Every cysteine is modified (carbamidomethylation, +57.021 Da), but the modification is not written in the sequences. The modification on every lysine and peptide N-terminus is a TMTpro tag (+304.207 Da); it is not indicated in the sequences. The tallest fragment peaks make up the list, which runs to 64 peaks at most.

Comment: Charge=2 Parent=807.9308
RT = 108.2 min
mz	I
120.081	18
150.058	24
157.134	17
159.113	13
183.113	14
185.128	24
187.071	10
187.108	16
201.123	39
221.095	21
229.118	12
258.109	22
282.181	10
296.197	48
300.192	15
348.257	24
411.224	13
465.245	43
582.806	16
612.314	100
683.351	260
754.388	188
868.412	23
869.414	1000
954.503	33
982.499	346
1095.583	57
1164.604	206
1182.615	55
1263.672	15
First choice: CFAADIISVLAM [0.99]
PTMs: only the fixed ones; Formula: C66[13C]7H120N14[15N]2O20S2; Error: -0.7 ppm; Bond coverage: 10 of 11; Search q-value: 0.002; Protein's organism: Rattus norvegicus; Termini: one end was not made by the enzyme; Residues whose order the peaks leave open: V9-L10
What each peak is: 150.058 [y1] | 221.095 [y2] | 465.245 [b1] | 612.314 [b2] | 683.351 [b3] | 754.388 [b4] | 869.414 [b5] | 982.499 [b6] | 1095.583 [b7] | 1182.615 [b8] | 1164.604 [b8-H2O] | 1263.672 [b9-H2O] | 954.503 [a6] | 157.134 [int. LA-CO] | 159.113 [int. SV-CO] | 183.113 [int. IS-H2O] | 185.128 [int. LA] | 187.071 [int. AD] | 187.108 [int. SV] | 201.123 [int. IS] | 229.118 [int. DI] | 258.109 [int. AAD] | 282.181 [int. ISV-H2O] | 300.192 [int. ISV] | 120.081 [imm. F]

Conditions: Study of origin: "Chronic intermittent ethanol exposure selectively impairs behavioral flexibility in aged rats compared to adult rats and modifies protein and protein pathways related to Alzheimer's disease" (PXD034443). This sample is of Rattus norvegicus origin. Recorded for this sample: material: hippocampus; time: young adult (8 weeks old at start); tmt mix: ethanol gavage and water gavage rats; fraction: 15. The digestion used trypsin. Note that the instrument was Q Exactive HF.